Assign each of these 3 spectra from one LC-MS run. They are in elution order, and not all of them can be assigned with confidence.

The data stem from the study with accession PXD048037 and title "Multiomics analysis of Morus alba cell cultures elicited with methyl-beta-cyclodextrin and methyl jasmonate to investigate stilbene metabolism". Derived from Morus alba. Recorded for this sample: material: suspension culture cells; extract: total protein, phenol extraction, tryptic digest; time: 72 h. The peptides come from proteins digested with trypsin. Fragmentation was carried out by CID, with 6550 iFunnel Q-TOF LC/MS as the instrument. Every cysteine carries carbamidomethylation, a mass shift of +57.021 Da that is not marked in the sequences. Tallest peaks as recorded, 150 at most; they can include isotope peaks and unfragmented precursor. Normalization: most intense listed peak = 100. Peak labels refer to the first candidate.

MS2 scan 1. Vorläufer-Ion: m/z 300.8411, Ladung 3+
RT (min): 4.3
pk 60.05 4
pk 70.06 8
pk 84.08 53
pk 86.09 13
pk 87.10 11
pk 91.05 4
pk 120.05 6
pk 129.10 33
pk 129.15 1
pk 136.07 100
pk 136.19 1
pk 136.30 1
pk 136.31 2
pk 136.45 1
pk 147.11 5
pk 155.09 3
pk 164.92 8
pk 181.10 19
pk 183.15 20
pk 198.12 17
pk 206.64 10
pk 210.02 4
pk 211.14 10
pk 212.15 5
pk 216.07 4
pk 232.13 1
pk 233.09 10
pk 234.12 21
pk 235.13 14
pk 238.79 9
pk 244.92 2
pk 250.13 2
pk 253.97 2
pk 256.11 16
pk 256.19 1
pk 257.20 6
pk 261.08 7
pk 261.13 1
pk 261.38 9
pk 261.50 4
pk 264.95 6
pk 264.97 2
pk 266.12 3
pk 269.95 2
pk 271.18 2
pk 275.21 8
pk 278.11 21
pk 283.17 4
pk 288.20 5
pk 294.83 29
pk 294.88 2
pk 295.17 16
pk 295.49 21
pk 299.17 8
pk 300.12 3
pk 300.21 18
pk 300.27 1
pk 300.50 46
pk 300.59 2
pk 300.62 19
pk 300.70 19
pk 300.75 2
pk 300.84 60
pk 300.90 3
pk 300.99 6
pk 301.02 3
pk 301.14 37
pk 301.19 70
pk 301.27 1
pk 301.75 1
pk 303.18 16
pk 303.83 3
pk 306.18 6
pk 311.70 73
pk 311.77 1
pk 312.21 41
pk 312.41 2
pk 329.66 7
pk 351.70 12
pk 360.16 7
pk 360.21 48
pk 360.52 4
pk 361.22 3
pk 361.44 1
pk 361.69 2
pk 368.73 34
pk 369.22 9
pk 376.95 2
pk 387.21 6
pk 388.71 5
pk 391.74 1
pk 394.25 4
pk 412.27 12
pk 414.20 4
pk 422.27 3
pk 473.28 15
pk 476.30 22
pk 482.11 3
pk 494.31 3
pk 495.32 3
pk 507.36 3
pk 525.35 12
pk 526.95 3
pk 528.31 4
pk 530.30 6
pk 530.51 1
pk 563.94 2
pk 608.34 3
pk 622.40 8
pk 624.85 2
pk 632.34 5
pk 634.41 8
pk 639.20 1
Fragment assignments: 70.06 (imm(P)); 84.08 (imm(K-NH3)); 86.09 (imm(L/I)); 129.10 (y1-H2O); 136.07 (imm(Y)); 147.11 (y1); 183.15 (internal PI-CO); 198.12 (y3-NH3++); 206.64 (y3++); 211.14 (internal PI); 261.08 (b2-NH3); 275.21 (y2); 278.11 (b2); 294.83 (p-NH3+++); 295.17 (p-NH3+++ 13C); 300.50 (p+++); 311.70 (y5++); 312.21 (y5++ 13C); 360.21 (y6-NH3++); 368.73 (y6++); 394.25 (y3-H2O); 412.27 (y3); 476.30 (internal PIHK); 525.35 (y4); 622.40 (y5)
First choice: YNPIHKK with an M+1 precursor, 0.95
Intensity explained: 51%; Observed mass: 899.501 Da (M+1 peak)

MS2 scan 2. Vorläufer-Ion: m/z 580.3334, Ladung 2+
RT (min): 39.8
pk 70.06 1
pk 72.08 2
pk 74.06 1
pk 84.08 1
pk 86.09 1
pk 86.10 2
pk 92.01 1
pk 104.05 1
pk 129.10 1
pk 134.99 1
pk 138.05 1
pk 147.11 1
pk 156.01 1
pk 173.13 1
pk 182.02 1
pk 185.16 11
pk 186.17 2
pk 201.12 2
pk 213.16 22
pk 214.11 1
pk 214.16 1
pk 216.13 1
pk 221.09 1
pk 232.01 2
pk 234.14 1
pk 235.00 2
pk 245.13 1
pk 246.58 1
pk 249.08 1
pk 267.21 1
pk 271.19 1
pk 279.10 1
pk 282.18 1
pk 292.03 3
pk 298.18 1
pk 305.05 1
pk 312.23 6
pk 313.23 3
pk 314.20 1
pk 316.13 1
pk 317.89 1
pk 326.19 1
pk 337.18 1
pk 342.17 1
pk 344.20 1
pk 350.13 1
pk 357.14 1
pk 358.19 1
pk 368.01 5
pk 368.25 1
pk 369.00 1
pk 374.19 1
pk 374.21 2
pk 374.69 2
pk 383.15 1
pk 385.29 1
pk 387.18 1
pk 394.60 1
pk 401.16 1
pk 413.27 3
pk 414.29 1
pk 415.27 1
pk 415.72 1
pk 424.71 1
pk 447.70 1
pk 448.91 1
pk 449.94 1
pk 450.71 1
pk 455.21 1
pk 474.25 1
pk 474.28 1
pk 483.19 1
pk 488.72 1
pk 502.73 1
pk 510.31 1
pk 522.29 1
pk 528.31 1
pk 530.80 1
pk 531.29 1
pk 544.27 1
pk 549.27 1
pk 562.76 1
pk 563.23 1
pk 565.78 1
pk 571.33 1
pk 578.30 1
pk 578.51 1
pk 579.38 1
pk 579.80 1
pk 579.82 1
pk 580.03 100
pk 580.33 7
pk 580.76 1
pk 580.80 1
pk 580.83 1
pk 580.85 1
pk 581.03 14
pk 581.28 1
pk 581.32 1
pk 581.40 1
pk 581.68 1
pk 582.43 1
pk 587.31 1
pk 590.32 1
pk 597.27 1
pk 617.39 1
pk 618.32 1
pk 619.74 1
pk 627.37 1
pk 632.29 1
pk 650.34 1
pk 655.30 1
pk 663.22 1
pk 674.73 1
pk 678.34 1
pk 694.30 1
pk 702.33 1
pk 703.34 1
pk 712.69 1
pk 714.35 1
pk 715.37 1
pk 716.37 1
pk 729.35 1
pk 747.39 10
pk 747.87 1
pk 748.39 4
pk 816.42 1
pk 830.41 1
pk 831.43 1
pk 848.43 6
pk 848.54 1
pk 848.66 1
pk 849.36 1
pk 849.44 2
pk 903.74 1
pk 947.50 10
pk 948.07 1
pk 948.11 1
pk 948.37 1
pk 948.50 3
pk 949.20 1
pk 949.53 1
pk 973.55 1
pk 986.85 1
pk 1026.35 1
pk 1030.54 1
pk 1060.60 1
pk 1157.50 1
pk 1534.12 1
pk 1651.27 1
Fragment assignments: none
First choice: no peptide assigned
Observed mass: 1158.652 Da

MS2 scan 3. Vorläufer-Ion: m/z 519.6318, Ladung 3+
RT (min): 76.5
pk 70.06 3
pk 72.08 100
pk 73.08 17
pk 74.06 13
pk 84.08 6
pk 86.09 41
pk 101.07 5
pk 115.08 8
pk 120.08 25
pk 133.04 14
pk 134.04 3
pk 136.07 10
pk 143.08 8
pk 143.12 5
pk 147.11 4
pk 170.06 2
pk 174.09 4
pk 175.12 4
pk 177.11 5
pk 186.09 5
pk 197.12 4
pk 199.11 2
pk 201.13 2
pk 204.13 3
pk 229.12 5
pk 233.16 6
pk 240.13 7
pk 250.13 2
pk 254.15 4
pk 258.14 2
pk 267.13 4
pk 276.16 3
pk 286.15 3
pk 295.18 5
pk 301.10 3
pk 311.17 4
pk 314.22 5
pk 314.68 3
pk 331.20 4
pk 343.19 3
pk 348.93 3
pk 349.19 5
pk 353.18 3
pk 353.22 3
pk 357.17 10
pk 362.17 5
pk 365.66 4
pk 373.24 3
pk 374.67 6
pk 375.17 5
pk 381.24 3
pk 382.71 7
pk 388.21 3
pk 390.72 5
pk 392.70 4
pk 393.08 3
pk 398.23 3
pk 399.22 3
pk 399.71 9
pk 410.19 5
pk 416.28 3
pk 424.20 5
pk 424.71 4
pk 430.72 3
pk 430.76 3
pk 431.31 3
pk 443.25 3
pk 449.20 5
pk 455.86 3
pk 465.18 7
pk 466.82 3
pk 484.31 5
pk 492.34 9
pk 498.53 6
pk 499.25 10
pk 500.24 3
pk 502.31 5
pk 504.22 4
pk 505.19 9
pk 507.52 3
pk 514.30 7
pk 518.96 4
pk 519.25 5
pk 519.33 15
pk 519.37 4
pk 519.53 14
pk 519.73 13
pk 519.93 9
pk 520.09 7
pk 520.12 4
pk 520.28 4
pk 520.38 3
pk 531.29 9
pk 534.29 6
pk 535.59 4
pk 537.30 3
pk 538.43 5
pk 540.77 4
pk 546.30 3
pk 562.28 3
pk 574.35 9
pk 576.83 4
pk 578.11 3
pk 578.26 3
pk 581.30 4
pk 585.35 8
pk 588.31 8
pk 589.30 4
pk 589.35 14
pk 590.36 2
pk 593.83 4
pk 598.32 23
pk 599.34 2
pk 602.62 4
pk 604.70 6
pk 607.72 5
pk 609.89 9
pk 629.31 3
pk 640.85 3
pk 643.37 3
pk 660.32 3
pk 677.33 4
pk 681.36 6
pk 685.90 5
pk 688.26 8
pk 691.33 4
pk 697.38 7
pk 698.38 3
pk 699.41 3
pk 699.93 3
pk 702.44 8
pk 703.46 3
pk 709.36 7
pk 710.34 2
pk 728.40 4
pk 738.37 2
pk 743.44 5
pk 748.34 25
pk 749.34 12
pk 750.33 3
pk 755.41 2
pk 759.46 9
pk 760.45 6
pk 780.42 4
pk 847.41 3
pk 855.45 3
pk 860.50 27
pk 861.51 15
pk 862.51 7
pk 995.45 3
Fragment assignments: none
First choice: no peptide assigned
Observed mass: 1555.874 Da